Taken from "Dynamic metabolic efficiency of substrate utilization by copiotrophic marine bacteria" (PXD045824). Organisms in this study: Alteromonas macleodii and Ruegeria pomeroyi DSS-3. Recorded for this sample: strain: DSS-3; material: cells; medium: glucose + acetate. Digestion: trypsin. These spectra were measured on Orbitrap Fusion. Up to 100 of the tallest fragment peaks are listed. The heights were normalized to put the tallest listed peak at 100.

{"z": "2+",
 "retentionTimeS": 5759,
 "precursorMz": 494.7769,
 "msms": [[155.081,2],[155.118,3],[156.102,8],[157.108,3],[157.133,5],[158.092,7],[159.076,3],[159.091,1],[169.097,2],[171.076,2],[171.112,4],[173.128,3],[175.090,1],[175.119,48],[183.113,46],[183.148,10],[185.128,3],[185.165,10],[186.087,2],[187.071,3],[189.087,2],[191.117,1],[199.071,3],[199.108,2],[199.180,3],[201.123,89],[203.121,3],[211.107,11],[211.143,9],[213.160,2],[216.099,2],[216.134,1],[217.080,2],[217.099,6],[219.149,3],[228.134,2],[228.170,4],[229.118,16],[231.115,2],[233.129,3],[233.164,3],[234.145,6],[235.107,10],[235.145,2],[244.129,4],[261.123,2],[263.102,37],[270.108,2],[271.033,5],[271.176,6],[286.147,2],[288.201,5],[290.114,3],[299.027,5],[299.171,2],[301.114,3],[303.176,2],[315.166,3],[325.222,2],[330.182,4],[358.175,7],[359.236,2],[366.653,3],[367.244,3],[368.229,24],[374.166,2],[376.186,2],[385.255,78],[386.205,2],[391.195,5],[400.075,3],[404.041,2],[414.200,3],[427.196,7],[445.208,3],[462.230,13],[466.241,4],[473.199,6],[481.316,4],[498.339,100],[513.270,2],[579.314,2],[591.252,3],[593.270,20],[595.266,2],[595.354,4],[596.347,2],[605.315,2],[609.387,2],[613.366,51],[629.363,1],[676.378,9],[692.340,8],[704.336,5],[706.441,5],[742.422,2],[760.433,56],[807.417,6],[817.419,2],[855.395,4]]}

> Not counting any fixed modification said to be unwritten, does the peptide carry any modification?
No.

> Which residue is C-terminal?
R (arginine).

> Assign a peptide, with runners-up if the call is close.
1. EVFDLPLR: high

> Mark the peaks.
{"498.339": "y4", "201.123": "a2", "385.255": "y3", "760.433": "y6", "613.366": "y5", "175.119": "y1", "263.102": "internal FD", "368.229": "y3-NH3", "229.118": "b2", "211.107": "b2-H2O", "235.107": "internal FD-CO", "183.148": "internal LP-CO", "211.143": "internal LP", "358.175": "b3-H2O", "158.092": "y1-NH3", "271.176": "y2-NH3", "473.199": "b4-H2O", "288.201": "y2", "481.316": "y4-NH3", "595.354": "y5-H2O", "367.244": "y3-H2O", "157.108": "y1-H2O", "376.186": "b3", "742.422": "y6-H2O"}

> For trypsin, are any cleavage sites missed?
No, none.

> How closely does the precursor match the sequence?
That is an error of +0.3 ppm, since the calculated m/z is 494.7767.

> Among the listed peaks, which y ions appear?
y1, y2, y3, y4, y5 and y6.

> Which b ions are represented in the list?
b2 and b3.